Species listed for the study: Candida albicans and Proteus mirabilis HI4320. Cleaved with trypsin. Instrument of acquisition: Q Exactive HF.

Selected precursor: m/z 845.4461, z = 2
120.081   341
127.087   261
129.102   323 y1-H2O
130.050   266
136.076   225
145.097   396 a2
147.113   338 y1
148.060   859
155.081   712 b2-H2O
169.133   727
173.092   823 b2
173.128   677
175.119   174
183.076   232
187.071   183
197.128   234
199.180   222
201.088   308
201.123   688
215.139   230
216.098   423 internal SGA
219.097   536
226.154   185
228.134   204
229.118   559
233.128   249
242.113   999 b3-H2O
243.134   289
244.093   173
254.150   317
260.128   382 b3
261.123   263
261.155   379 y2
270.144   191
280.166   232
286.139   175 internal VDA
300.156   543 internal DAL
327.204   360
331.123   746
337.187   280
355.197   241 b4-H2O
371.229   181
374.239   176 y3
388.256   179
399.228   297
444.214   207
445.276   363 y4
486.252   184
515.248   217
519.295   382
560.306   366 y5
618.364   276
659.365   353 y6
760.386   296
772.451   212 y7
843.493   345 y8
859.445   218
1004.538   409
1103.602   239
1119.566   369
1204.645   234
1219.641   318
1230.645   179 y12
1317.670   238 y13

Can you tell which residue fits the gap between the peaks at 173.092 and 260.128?
They sit 87.036 apart, and that matches serine (S) (residue mass 87.032).

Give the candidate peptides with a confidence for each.
* TASISGAC[Carbamidomethyl]VALVDALNK (0.99)
Apparently also in the isolation window: MTGPVTVGETVVMQIK, charge 2, m/z 845.45; its peaks: y3 388.256, y4 519.295, y5 618.364, y9 1004.538